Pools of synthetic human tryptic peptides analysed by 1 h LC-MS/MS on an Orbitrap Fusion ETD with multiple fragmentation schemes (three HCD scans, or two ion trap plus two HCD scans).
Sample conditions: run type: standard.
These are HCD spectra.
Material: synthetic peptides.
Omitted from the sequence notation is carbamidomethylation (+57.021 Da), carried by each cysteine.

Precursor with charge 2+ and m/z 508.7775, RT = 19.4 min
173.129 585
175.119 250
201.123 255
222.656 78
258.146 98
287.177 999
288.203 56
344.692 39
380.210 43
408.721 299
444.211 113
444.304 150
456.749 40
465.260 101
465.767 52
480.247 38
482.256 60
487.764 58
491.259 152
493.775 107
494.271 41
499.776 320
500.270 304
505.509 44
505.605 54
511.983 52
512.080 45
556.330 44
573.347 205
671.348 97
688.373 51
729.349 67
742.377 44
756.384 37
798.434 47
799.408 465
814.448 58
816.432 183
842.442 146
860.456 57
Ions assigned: 175.119 is y1, 288.203 is y2, 444.304 is y3, 573.347 is y4, 287.177 is y4 2+, 688.373 is y5, 344.692 is y5 2+, 380.210 is y6 2+, 816.432 is y7, 408.721 is y7 2+, 465.260 is y8 2+, 201.123 is b2, 258.146 is b3, 444.211 is b5, 729.349 is b7, 842.442 is b8, 671.348 is y5-NH3, 742.377 is y6-NH3, 799.408 is y7-NH3, 456.749 is y8-NH3 2+, 173.129 is a2, 814.448 is a8, 499.776 is parent-H2O 2+, 500.270 is parent-NH3 2+
Possible identities:
1. SLGADERLR [99%]
Modifications: none | Formula: C41H73N15O15 | Precursor mass error: -0.6 ppm | Explained intensity: 84% | Cleavages seen: 8 of 8 | Precursor neutral mass: 1015.540 Da